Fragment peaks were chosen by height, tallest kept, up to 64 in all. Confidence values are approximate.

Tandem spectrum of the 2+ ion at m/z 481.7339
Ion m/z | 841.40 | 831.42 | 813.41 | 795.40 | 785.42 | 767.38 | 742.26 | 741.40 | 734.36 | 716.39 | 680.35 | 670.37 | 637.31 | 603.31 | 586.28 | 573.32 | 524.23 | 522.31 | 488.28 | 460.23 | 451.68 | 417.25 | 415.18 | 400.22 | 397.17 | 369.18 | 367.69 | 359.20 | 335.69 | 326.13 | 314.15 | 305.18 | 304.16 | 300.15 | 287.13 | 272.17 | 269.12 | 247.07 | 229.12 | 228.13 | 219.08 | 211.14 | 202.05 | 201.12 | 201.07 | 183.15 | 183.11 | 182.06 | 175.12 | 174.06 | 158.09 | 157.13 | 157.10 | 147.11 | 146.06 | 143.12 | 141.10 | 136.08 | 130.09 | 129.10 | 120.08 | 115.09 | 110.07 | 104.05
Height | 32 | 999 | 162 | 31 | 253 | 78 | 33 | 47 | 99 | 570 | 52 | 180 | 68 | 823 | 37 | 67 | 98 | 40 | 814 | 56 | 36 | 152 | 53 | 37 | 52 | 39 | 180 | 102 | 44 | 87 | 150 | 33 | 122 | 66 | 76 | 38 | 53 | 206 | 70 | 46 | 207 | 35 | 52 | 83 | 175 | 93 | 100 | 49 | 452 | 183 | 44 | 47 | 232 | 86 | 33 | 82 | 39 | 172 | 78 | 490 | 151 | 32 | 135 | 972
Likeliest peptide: MS(+27.99)LDAIER (0.90)
Share of listed intensity explained: 58%
Cleavages seen: 7 of 7
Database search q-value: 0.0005
Residues the ladder does not order: none
Interpreted peaks:
| m/z | ion |
|---|---|
| 104.05 | imm. M |
| 158.09 | y1-NH3 |
| 175.12 | y1 |
| 201.12 | internal S(+27.99)L-CO |
| 219.08 | a2 |
| 229.12 | internal S(+27.99)L |
| 247.07 | b2 |
| 287.13 | y2-NH3 |
| 300.15 | internal LDA |
| 304.16 | y2 |
| 400.22 | y3-NH3 |
| 415.18 | internal S(+27.99)LDA |
| 417.25 | y3 |
| 488.28 | y4 |
| 586.28 | y5-NH3 |
| 603.31 | y5 |
| 716.39 | y6 |
| 813.41 | y7-H2O |
| 831.42 | y7 |

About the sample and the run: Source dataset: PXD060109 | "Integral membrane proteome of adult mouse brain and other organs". Source organism: Mus musculus. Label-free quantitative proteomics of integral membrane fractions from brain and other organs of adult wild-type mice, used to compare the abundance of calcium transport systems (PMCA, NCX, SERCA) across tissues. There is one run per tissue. The sample: genotype: wild type; material: heart; extract: integral membrane fraction (carbonate-extracted); time: adult. Proteolysis was carried out with trypsin.